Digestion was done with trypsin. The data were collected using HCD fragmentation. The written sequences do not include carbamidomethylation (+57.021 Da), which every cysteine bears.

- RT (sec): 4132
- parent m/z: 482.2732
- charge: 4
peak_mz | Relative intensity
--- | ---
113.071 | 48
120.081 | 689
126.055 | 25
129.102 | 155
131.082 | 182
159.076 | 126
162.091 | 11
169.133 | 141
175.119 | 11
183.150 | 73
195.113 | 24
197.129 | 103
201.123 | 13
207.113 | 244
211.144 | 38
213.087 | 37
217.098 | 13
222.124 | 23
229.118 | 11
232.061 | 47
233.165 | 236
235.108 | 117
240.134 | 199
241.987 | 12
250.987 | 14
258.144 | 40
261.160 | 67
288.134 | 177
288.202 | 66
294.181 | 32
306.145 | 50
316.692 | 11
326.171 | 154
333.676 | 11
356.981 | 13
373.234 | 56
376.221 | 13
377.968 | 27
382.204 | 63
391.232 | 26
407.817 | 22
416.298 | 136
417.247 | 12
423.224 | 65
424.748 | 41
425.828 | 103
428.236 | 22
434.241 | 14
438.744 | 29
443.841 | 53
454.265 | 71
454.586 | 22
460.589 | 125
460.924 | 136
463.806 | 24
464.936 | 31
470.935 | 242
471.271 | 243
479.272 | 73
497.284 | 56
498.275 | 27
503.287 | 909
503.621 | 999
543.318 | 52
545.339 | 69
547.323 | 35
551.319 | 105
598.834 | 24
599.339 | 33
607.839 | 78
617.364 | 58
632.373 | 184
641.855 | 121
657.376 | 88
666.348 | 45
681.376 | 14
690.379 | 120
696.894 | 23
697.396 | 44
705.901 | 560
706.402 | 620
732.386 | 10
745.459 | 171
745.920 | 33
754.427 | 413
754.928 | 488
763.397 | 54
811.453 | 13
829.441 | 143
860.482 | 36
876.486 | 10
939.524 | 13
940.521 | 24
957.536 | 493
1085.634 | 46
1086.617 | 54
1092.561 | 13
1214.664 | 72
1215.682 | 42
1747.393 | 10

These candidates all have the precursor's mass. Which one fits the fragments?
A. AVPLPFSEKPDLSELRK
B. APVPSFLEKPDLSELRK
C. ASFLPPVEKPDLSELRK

The answer is C, ASFLPPVEKPDLSELRK. Matches (b and y ions) = 13 for A, 13 for B and 20 for C.

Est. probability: 99%
Marked peaks:
* 416.298 = y3 +LRK
* 545.339 = y4 +E
* 632.373 = y5 +S
* 316.692 = y5²⁺
* 745.459 = y6 +L
* 373.234 = y6²⁺
* 860.482 = y7 +D
* 957.536 = y8 +P
* 479.272 = y8²⁺
* 1085.634 = y9 +K
* 543.318 = y9²⁺
* 1214.664 = y10 +E
* 607.839 = y10²⁺
* 657.376 = y11²⁺ +V
* 705.901 = y12²⁺ +P
* 470.935 = y12³⁺
* 754.427 = y13²⁺ +P
* 503.287 = y13³⁺
* 159.076 = b2 +AS
* 306.145 = b3 +F
* 129.102 = y1-H2O
* 939.524 = y8-H2O
* 598.834 = y10-H2O²⁺
* 696.894 = y12-H2O²⁺
* 745.920 = y13-NH3²⁺
* 288.134 = b3-H2O
* 498.275 = b5-H2O
* 131.082 = a2
* 169.133 = int. PV-CO
* 183.150 = int. LP-CO
* 195.113 = int. PP
* 197.129 = int. PV
* 201.123 = int. LS
* 207.113 = int. SF-CO
* 211.144 = int. LP
* 213.087 = int. PD
* 217.098 = int. SF-H2O
* 229.118 = int. VE
* 233.165 = int. FL-CO
* 235.108 = int. SF
* 240.134 = int. EK-H2O
* 258.144 = int. EK
* 261.160 = int. FL
* 294.181 = int. PPV
* 326.171 = int. PVE
* 423.224 = int. PPVE
* 454.265 = int. PVEK
* 551.319 = int. PPVEK
* 666.348 = int. PVEKPD
* 120.081 = F immonium
* 471.271 = y12³⁺ 13C
* 503.621 = y13³⁺ 13C
* 599.339 = y10-H2O²⁺ 13C
* 706.402 = y12²⁺ 13C
* 754.928 = y13²⁺ 13C